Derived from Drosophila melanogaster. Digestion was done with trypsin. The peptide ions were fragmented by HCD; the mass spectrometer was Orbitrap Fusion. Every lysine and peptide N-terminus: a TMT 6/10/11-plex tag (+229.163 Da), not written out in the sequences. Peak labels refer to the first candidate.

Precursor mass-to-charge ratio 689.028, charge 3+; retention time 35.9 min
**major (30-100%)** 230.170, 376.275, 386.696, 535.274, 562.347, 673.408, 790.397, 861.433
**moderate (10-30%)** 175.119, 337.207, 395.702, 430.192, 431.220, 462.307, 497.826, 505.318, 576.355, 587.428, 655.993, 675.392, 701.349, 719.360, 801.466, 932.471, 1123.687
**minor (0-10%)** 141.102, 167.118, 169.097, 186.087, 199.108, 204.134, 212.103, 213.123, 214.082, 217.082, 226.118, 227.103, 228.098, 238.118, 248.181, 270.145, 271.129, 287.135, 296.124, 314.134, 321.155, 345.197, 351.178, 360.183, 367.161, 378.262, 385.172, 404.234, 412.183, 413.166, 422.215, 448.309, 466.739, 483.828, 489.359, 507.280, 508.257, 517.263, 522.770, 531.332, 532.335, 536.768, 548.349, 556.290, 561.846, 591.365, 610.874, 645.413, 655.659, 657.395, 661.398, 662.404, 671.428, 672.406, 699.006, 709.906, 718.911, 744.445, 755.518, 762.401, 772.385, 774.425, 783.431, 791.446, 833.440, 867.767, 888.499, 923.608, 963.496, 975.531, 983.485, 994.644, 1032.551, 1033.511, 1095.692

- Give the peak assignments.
  376.275: y1
505.318: y2
576.355: y3
673.408: y4
337.207: y4(2+)
744.445: y5
801.466: y6
888.499: y7
975.531: y8
1032.551: y9
404.234: b2
535.274: b3
719.360: b5
790.397: b6
861.433: b7
932.471: b8
1033.511: b9
517.263: b3-H2O
701.349: b5-H2O
772.385: b6-H2O
507.280: a3
762.401: a6
833.440: a7
141.102: int(AP-CO)
169.097: int(AP)
226.118: int(GAP)
230.170: whole tag

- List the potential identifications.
  1. SSMPSAAATGSSGAPAEK	0.99